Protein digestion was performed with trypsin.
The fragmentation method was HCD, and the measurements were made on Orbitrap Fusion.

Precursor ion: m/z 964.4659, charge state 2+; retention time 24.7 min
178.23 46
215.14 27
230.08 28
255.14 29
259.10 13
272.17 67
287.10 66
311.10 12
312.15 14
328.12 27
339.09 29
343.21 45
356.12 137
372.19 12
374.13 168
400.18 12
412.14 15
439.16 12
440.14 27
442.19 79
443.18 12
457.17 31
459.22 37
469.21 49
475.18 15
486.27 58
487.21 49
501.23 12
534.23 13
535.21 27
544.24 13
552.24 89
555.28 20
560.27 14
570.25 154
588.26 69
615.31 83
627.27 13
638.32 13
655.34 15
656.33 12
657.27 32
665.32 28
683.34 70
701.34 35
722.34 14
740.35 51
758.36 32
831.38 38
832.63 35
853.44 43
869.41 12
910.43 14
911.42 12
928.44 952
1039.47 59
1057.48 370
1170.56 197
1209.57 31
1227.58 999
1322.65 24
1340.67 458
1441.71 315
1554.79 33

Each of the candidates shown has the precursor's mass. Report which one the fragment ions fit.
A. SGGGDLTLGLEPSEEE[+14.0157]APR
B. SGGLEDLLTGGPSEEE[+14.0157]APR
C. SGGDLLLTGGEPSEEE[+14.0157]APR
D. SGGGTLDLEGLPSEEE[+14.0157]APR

Candidate A: SGGGDLTLGLEPSEEE[+14.0157]APR. Counting the matched b and y ions gives 18 for A, 6 for B, 7 for C and 11 for D.

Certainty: high, 85%
Peaks accounted for:
1227.58: y11
928.44: y8
1340.67: y12
1057.48: y9
1441.71: y13
1170.56: y10
374.13: b5
570.25: b7-H2O
356.12: b5-H2O
615.31: y5
683.34: b8-H2O
588.26: b7
272.17: y2
287.10: GGGD internal
1039.47: y9-H2O
486.27: y4
740.35: b9-H2O
487.21: b6
469.21: b6-H2O
343.21: y3
853.44: b10-H2O
831.38: y7
459.22: a6
701.34: b8
1554.79: y14
758.36: b9
657.27: PSEEE[+14.0157]A internal
1209.57: y11-H2O
255.14: y2-NH3
230.08: GGD internal
215.14: LT internal
1322.65: y12-H2O
560.27: a7
910.43: y8-H2O
312.15: E[+14.0157]AP internal
259.10: b4
443.18: EPSE internal